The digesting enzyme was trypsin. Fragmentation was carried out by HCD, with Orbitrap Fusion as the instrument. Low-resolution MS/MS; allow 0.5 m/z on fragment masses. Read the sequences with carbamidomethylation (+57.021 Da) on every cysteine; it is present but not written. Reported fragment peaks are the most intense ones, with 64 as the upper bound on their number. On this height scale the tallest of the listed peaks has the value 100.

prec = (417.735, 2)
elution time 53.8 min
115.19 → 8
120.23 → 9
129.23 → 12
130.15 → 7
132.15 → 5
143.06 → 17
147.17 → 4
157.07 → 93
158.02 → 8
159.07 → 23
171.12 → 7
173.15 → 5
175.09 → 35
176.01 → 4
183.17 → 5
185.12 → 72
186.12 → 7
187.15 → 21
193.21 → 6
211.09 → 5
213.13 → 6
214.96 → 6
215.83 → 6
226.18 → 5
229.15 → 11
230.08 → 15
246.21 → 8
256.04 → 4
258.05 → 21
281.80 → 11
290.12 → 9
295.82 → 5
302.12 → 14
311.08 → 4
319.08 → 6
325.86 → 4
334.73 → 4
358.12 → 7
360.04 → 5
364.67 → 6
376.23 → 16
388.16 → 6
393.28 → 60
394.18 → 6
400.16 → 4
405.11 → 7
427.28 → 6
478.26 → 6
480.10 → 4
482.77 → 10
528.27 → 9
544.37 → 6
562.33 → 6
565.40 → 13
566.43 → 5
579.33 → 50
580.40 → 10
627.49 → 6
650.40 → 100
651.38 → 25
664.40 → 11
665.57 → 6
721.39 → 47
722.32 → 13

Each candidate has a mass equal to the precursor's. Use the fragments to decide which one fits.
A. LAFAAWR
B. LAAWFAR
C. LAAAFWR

It's B: LAAWFAR. Matched b and y ion counts: 5 for A, 10 for B and 8 for C.

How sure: 0.99
Peak identities: imm F = 120.23, a(2) = 157.07, imm W = 159.07, y(1) = 175.09, b(2) = 185.12, y(2)-NH3 = 229.15, y(2) = 246.21, y(4)++ = 290.12, y(3)-NH3 = 376.23, y(3) = 393.28, y(3) isotope = 394.18, y(4)-NH3 = 562.33, y(4) = 579.33, y(4) isotope = 580.40, y(5) = 650.40, y(5) isotope = 651.38, y(6) = 721.39, y(6) isotope = 722.32